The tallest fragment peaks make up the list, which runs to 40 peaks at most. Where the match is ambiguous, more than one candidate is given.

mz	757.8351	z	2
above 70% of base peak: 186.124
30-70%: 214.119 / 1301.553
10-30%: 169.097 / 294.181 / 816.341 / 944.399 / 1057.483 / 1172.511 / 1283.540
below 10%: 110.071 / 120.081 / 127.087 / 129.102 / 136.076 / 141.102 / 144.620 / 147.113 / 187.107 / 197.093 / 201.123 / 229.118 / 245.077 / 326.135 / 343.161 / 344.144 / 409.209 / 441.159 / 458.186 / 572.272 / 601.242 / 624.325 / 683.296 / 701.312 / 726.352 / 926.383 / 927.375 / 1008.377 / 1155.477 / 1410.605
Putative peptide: NVEDLQDEYDFK [confident, 99%]
Modifications: none; Monoisotopic mass: 1513.6573 Da; Share of listed intensity explained: 88%; Cleavages seen: 10 of 11; Observed mass: 1513.656 Da; Order not fixed by the main ion series: N1-V2
Annotation:
147.113 → y1
294.181 → y2
409.209 → y3
572.272 → y4
701.312 → y5
816.341 → y6
944.399 → y7
1057.483 → y8
1172.511 → y9
1301.553 → y10
214.119 → b2
343.161 → b3
458.186 → b4
129.102 → y1-H2O
683.296 → y5-H2O
927.375 → y7-NH3
1155.477 → y9-NH3
1283.540 → y10-H2O
197.093 → b2-NH3
326.135 → b3-NH3
441.159 → b4-NH3
186.124 → a2
201.123 → int. VE-CO
229.118 → int. VE
245.077 → int. ED
344.144 → int. VED
120.081 → Imm-F
136.076 → Imm-Y

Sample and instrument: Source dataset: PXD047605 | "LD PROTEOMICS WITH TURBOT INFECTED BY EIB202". The material is from Scophthalmus maximus. Turbot were injected intraperitoneally with PBS, live Edwardsiella piscicida EIB202, or inactivated EIB202 to test how immune stimulation changes the liver lipid droplet proteome. Liver lipid droplets were isolated 48 hours after injection and analysed by label-free quantitative proteomics. Conditions of this sample: material: liver lipid droplets; time: 48 hours post-injection; treatment: PBS injection (control). Peptides were generated by digestion with trypsin. Acquisition: HCD on Q Exactive HF.